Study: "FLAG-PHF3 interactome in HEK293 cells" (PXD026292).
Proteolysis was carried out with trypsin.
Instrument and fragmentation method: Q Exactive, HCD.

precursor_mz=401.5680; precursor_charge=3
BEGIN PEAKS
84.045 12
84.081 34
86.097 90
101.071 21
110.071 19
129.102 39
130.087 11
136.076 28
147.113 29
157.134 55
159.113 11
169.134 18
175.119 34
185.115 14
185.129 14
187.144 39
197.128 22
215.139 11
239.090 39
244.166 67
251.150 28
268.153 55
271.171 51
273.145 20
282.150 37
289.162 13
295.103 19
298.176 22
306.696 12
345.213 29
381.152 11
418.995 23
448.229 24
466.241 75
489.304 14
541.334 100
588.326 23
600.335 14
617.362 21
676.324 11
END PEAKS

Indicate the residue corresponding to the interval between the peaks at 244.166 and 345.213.
The gap is 101.047, which matches threonine (T), residue mass 101.048.

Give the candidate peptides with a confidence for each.
LHQSPVPVTPK (prob. 99%)

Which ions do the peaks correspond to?
84.045 [imm(Q-NH3)] | 84.081 [imm(K-NH3)] | 86.097 [imm(L/I)] | 101.071 [imm(Q)] | 110.071 [imm(H)] | 129.102 [y1-H2O] | 130.087 [y1-NH3] | 147.113 [y1] | 169.134 [internal PV-CO] | 197.128 [internal PV] | 244.166 [y2] | 251.150 [b2] | 271.171 [y5²⁺] | 273.145 [b5-H2O²⁺] | 282.150 [b5²⁺] | 298.176 [internal PVT] | 345.213 [y3] | 448.229 [b4-H2O] | 466.241 [b4] | 541.334 [y5]

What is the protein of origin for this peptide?
Transcription factor E2F7 (E2F7, Q96AV8), residues 853 to 863.

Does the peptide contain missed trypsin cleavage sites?
None were missed.

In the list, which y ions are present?
y1, y2, y3 and y5.